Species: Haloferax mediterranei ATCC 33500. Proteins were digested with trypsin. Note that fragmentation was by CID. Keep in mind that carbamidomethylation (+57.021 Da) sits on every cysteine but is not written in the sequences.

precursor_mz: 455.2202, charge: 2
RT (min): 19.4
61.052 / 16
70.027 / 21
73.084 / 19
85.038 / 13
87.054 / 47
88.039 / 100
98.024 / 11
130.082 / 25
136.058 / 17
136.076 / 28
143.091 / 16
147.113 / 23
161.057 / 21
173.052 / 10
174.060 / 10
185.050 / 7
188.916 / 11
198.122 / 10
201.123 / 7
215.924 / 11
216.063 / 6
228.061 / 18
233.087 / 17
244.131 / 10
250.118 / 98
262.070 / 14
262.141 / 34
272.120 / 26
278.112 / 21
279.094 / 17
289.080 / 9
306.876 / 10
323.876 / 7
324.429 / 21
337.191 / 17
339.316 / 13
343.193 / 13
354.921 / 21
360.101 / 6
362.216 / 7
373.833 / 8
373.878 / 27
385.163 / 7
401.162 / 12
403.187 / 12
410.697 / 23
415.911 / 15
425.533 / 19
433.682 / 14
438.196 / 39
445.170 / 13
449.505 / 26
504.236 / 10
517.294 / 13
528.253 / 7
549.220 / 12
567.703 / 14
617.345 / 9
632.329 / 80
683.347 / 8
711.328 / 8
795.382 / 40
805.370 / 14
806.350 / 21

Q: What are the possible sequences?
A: NYDGVVDK - almost certain

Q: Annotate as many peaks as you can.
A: 147.113 = y1, 262.141 = y2, 517.294 = y5, 632.329 = y6, 795.382 = y7, 278.112 = b2, 549.220 = b5, 244.131 = y2-18, 343.193 = y3-18, 87.054 = a1, 250.118 = a2, 88.039 = immonium D, 136.076 = immonium Y

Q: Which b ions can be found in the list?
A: b2 and b5.

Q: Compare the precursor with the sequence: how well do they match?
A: Referenced to the computed m/z of 455.2193, the error is +2.1 ppm.

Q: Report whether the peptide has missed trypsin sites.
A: None.